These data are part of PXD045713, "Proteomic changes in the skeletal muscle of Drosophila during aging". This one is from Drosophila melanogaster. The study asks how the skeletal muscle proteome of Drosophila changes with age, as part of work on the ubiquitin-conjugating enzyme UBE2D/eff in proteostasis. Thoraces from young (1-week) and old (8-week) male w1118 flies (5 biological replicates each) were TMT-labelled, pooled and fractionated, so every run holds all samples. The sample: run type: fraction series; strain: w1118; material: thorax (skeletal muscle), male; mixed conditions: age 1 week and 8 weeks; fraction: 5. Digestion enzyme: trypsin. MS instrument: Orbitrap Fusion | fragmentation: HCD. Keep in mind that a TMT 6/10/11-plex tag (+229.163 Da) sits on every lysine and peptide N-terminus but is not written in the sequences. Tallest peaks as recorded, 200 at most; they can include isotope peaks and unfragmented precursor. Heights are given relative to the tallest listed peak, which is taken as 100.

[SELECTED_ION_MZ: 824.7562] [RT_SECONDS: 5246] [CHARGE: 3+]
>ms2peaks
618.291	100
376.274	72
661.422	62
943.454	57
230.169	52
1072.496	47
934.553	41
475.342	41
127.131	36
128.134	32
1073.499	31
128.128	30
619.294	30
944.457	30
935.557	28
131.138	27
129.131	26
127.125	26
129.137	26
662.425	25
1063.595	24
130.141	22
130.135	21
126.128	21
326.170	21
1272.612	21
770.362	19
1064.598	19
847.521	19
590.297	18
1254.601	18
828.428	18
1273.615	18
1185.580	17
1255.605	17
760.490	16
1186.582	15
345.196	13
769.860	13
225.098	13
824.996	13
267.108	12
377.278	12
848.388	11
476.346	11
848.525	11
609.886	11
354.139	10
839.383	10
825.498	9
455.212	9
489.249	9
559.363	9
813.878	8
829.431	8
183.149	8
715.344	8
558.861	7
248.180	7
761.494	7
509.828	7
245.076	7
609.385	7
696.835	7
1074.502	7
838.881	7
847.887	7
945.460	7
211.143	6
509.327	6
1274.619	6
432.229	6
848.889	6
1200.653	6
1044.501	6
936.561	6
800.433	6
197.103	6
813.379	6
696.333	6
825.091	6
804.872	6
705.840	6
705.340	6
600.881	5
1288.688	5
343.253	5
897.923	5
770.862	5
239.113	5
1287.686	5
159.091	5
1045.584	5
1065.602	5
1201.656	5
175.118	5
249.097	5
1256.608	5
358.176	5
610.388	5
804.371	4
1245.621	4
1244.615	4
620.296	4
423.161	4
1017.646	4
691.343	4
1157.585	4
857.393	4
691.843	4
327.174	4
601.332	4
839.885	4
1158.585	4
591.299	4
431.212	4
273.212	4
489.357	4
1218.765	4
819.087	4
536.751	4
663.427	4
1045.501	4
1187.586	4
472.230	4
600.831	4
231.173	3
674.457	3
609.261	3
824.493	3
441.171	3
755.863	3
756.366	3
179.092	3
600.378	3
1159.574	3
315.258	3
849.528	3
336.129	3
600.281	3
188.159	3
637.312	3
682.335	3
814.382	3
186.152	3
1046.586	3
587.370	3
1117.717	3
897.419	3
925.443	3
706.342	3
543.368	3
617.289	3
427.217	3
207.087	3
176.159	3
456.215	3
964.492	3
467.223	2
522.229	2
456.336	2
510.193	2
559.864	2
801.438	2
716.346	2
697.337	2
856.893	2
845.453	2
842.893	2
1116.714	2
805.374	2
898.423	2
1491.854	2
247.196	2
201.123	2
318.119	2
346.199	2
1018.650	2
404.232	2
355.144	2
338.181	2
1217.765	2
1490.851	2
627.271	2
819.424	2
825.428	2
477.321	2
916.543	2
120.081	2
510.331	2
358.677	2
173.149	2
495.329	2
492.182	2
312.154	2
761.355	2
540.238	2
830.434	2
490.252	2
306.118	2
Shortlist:
* DSGEPLDELSHESSVWVK, probability 0.99
Mods: only the fixed ones
Molecular formula: C103[13C]8H172N24[15N]2O37
Bond coverage: 17 of 17
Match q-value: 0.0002
Species: Drosophila melanogaster
Order not fixed by the main ion series: none
Fragment annotation: 126.128 -> tag reporter, 127.125 -> tag reporter, 127.131 -> tag reporter, 128.128 -> tag reporter, 128.134 -> tag reporter, 129.131 -> tag reporter, 129.137 -> tag reporter, 130.135 -> tag reporter, 130.141 -> tag reporter, 131.138 -> tag reporter, 159.091 -> imm W, 183.149 -> PL-CO internal, 197.103 -> SH-CO internal, 201.123 -> LS internal, 207.087 -> SH-H2O internal, 211.143 -> PL internal, 225.098 -> SH internal, 230.169 -> whole tag, 231.173 -> whole tag isotope, 239.113 -> HE-CO internal, 245.076 -> DE internal, 249.097 -> HE-H2O internal, 267.108 -> HE internal, 326.170 -> PLD internal, 327.174 -> PLD internal isotope, 336.129 -> SHE-H2O internal, 338.181 -> LSH internal, 345.196 -> b(1)+, 346.199 -> b(1)+ isotope, 354.139 -> SHE internal, 355.144 -> SHE internal isotope, 376.274 -> y(1)+, 377.278 -> y(1)+ isotope, 404.232 -> a(2)+, 432.229 -> b(2)+, 441.171 -> SHES internal, 455.212 -> EPLD internal, 456.215 -> EPLD internal isotope, 467.223 -> ELSH internal, 475.342 -> y(2)+, 476.346 -> y(2)+ isotope, 489.249 -> b(3)+, 490.252 -> b(3)+ isotope, 590.297 -> a(4)+, 591.299 -> a(4)+ isotope, 600.281 -> b(4)-H2O+, 600.831 -> y(8)++, 601.332 -> y(8)++ isotope, 618.291 -> b(4)+, 619.294 -> b(4)+ isotope, 620.296 -> b(4)+ 2nd isotope, 661.422 -> y(3)+, 662.425 -> y(3)+ isotope, 663.427 -> y(3)+ 2nd isotope, 696.333 -> b(11)-H2O++, 696.835 -> b(11)-H2O++ isotope, 697.337 -> b(11)-H2O++ 2nd isotope, 705.340 -> b(11)++, 705.840 -> b(11)++ isotope, 706.342 -> b(11)++ 2nd isotope, 715.344 -> b(5)+, 716.346 -> b(5)+ isotope, 760.490 -> y(4)+, 761.494 -> y(4)+ isotope, 769.860 -> b(12)++, 770.362 -> b(12)++ isotope, 770.862 -> b(12)++ 2nd isotope, 800.433 -> a(6)+, 801.438 -> a(6)+ isotope, 804.371 -> b(13)-H2O++, 804.872 -> b(13)-H2O++ isotope, 805.374 -> b(13)-H2O++ 2nd isotope, 813.379 -> b(13)++, 813.878 -> b(13)++ isotope, 814.382 -> b(13)++ 2nd isotope, 819.087 -> p-NH3+++, 819.424 -> p-NH3+++ isotope, 828.428 -> b(6)+, 829.431 -> b(6)+ isotope, 830.434 -> b(6)+ 2nd isotope, 847.521 -> y(5)+, 847.887 -> b(14)-H2O++, 848.388 -> b(14)-H2O++ isotope, 848.525 -> y(5)+ isotope, 848.889 -> b(14)-H2O++ 2nd isotope, 849.528 -> y(5)+ 2nd isotope, 856.893 -> b(14)++, 857.393 -> b(14)++ isotope, 897.419 -> b(15)-H2O++, 897.923 -> b(15)-H2O++ isotope, 898.423 -> b(15)-H2O++ 2nd isotope, 916.543 -> y(6)-H2O+, 925.443 -> b(7)-H2O+, 934.553 -> y(6)+, 935.557 -> y(6)+ isotope, 936.561 -> y(6)+ 2nd isotope, 943.454 -> b(7)+, 944.457 -> b(7)+ isotope, 945.460 -> b(7)+ 2nd isotope, 1044.501 -> a(8)+, 1045.501 -> a(8)+ isotope, 1045.584 -> y(7)-H2O+, 1046.586 -> y(7)-H2O+ isotope, 1063.595 -> y(7)+, 1064.598 -> y(7)+ isotope, 1065.602 -> y(7)+ 2nd isotope, 1072.496 -> b(8)+, 1073.499 -> b(8)+ isotope, 1074.502 -> b(8)+ 2nd isotope, 1157.585 -> a(9)+, 1158.585 -> a(9)+ isotope, 1185.580 -> b(9)+, 1186.582 -> b(9)+ isotope, 1187.586 -> b(9)+ 2nd isotope, 1200.653 -> y(8)+, 1201.656 -> y(8)+ isotope, 1244.615 -> a(10)+, 1245.621 -> a(10)+ isotope, 1254.601 -> b(10)-H2O+, 1255.605 -> b(10)-H2O+ isotope, 1256.608 -> b(10)-H2O+ 2nd isotope, 1272.612 -> b(10)+, 1273.615 -> b(10)+ isotope, 1274.619 -> b(10)+ 2nd isotope, 1287.686 -> y(9)+, 1288.688 -> y(9)+ isotope